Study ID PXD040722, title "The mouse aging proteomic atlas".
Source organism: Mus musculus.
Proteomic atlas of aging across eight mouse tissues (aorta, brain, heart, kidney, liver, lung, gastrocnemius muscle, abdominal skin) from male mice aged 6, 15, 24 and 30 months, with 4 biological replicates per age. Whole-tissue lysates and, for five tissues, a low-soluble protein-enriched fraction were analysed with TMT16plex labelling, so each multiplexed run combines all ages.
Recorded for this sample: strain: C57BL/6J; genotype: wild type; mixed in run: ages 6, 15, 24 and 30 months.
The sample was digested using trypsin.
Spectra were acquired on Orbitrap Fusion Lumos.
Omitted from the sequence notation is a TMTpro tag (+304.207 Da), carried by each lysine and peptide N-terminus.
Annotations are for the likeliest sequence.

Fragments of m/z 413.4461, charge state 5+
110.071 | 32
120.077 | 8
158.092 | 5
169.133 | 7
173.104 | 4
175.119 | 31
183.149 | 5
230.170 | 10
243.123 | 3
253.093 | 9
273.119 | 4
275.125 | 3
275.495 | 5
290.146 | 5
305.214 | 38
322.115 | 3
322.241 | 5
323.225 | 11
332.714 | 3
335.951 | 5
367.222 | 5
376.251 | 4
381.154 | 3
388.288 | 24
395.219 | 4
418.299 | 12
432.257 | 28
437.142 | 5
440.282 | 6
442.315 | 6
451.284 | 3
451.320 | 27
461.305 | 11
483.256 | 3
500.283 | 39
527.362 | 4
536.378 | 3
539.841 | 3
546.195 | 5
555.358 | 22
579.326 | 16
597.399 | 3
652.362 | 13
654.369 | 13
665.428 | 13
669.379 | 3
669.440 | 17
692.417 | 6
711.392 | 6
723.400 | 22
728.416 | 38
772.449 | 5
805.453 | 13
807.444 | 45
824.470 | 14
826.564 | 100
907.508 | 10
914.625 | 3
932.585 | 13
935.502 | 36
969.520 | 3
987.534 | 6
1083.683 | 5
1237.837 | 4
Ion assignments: y1 +R 175.119 | y2 +D 290.146 | y4 +PL 500.283 | y5 +K 932.585 | b1 +I 418.299 | b2 +H 555.358 | b3 +H 692.417 | b4 +D 807.444 | b5 +Q 935.502 | y1-NH3 158.092 | y2-NH3 273.119 | y4-NH3 483.256 | b4-H2O(2+) 395.219 | a2 527.362 | a5 907.508 | HDQ internal 381.154 | imm(H) 110.071 | cleaved tag 305.214
Call: IHHDQPVKPLDR (confidence 99%)
Monoisotopic mass: 2062.1933 Da | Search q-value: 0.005 | Order taken from the database: P6-V7, P9-L10